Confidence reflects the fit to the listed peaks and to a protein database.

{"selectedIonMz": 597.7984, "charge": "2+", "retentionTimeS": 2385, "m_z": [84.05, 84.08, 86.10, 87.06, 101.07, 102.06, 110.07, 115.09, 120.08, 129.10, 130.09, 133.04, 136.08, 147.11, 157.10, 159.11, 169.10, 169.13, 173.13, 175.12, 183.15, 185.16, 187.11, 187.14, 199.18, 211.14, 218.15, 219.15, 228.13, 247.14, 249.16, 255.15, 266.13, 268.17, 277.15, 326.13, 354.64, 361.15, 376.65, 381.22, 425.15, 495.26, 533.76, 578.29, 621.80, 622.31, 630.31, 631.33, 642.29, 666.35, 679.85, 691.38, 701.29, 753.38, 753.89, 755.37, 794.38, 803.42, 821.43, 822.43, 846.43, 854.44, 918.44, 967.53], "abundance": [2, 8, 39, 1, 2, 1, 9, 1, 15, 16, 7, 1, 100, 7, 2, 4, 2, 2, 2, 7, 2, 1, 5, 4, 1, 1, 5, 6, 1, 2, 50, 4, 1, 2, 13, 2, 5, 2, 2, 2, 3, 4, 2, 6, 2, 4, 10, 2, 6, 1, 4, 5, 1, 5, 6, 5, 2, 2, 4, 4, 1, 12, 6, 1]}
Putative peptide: YLYLM(ox)NYAK
Estimated confidence: confident
Mods: oxidation on M5
Elemental formula: C57H83N11O15S
Precursor error: +2.6 ppm
Intensity explained: 67%
Bonds covered: 7 of 8
Order not fixed by the main ion series: Y1-L2
Identified fragments:
m/z 147.11: y1
m/z 218.15: y2
m/z 381.22: y3
m/z 495.26: y4
m/z 642.29: y5
m/z 755.37: y6
m/z 918.44: y7
m/z 277.15: b2
m/z 129.10: y1-H2O
m/z 130.09: y1-NH3
m/z 578.29: y5-CH4SO
m/z 691.38: y6-CH4SO
m/z 854.44: y7-CH4SO
m/z 967.53: y8-CH4SO
m/z 249.16: a2
m/z 84.08: K-NH3 immonium
m/z 86.10: L/I immonium
m/z 87.06: N immonium
m/z 136.08: Y immonium

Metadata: The origin of the sample is Homo sapiens. Experimental condition: material: lung tissue; clinical group: lung squamous cell carcinoma tumor; method: label-free LC-MS/MS, Q Exactive, basic reversed-phase fractionation; fraction: bRPLC fraction 02. Fragmentation | HCD.